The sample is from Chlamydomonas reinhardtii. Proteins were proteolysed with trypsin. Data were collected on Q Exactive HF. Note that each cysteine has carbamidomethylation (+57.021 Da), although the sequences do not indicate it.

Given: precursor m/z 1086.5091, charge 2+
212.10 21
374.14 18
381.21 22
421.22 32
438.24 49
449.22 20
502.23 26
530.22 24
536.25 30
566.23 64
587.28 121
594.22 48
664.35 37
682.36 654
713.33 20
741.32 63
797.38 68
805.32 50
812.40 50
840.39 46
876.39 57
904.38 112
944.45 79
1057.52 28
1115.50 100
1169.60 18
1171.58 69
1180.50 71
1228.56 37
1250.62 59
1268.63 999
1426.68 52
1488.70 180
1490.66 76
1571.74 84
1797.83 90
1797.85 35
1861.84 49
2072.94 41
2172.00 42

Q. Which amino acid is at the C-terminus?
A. Lysine, symbol K.

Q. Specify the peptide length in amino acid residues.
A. Peptide length = 20 residues.

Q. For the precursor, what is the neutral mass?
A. First m/z − 1.00728, then × 2: 2171.004 Da.

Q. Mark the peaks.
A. y3 +FSK at 381.21 | y4 +G at 438.24 | y6 +PF at 682.36 | y7 +D at 797.38 | y8 +F at 944.45 | y9 +I at 1057.52 | y11 +GG at 1171.58 | y12 +P at 1268.63 | y14 +GY at 1488.70 | y17 +PEM(ox) at 1861.84 | y19 +PN at 2072.94 | b7 at 741.32 | b8 +Y at 904.38 | b12 at 1228.56 | b14 +FD at 1490.66 | y6-H2O at 664.35 | y12-H2O at 1250.62 | y17-CH4SO at 1797.85 | b8-CH4SO at 840.39 | a7 at 713.33 | a8 at 876.39 | prec at 2172.00 | PN internal at 212.10 | PEM(ox) internal at 374.14 | PFGF internal at 449.22 | PGGIFD internal at 587.28 | PEM(ox)GY internal at 594.22

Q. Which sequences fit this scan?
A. VPNPEM(ox)GYPGGIFDPFGFSK
Est. probability: 99%

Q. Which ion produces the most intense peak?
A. That peak, m/z 1268.63, is y12: the last 12 residues (PGGIFDPFGFSK), charge 1+.

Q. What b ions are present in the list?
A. b7, b8, b12 and b14.

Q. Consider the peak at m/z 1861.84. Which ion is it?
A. The m/z 1861.84 peak is y17, meaning the last 17 residues (PEMGYPGGIFDPFGFSK), charge 1+.